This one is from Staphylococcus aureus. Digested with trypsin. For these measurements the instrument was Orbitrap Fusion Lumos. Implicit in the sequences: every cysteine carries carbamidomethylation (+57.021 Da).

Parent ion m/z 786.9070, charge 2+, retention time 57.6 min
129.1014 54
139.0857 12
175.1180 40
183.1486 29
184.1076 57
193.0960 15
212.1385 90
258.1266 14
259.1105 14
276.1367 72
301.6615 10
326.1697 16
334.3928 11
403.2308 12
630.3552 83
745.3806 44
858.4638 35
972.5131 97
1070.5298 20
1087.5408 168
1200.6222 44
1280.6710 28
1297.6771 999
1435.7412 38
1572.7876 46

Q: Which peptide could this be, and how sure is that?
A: M(ox)KPIDNLDNLLDR (0.99)

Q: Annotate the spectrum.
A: 1297.68: y11, 1087.54: y9, 972.51: y8, 212.14: b2-CH4SO, 630.36: y5, 276.14: b2, 745.38: y6, 1200.62: y10, 175.12: y1, 858.46: y7, 1280.67: y11-NH3, 1070.53: y9-NH3, 326.17: internal PID, 259.11: b2-NH3, 258.13: b2-H2O, 403.23: y3